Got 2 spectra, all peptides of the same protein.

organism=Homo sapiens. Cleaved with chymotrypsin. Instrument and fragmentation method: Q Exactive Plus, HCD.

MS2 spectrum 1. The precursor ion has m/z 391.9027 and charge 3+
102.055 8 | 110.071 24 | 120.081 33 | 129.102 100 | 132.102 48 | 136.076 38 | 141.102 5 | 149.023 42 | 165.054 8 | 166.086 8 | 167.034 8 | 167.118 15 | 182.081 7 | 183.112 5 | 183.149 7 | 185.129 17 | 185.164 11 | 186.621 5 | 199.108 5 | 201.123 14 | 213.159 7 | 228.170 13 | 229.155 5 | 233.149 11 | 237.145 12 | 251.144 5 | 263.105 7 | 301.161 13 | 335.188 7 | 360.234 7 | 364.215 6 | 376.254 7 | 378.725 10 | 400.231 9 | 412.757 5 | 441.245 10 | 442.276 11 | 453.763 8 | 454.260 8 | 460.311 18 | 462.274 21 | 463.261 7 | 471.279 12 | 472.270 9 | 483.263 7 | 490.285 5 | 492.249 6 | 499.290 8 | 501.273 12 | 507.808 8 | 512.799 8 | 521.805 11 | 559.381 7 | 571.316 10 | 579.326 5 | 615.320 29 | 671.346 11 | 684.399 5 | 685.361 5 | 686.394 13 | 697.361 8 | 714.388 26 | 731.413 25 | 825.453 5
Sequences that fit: {"GSRVTNVKVTL": "99%"}
Annotation: y1 = 132.102; y2 = 233.149; y4 = 460.311; y5 = 559.381; b3 = 301.161; b4 = 400.231; b5 = 501.273; b5^2+ = 251.144; b6 = 615.320; b7 = 714.388; b9^2+ = 471.279; b10^2+ = 521.805; b5-18 = 483.263; b7-17 = 697.361; b8-17 = 825.453; b9-18^2+ = 462.274; b10-18^2+ = 512.799; a7 = 686.394

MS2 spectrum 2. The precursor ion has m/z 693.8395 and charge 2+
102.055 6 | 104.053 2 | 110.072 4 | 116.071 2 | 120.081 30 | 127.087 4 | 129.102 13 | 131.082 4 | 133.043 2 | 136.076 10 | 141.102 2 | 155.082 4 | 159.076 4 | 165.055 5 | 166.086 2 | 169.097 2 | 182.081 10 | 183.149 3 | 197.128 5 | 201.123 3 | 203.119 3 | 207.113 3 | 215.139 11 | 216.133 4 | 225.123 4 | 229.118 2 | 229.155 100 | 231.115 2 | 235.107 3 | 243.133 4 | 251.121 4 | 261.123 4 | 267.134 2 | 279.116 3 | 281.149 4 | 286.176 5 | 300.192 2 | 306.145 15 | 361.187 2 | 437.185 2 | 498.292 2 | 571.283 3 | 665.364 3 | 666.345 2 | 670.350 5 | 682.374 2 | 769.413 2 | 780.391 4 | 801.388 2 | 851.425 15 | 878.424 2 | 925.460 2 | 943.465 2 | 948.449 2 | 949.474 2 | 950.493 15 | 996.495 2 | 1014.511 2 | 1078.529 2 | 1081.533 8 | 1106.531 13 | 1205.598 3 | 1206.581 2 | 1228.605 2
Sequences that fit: {"SAFMVADRVEVY": "99%"}
Annotation: y1 = 182.081; y2 = 281.149; y5 = 665.364; y6 = 780.391; y7 = 851.425; y8 = 950.493; y9 = 1081.533; y10 = 1228.605; b2 = 159.076; b3 = 306.145; b4 = 437.185; b8 = 878.424; b10 = 1106.531; b11 = 1205.598; a2 = 131.082; a10 = 1078.529; imm. E = 102.055; imm. M = 104.053; imm. F = 120.081; imm. Y = 136.076

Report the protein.
Heat shock protein 75 kDa, mitochondrial (TRAP1, Q12931).

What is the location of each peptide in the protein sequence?
SAFMVADRVEVY (207-218), GSRVTNVKVTL (591-601).

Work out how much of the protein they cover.
They cover 23 of 704 residues (3%).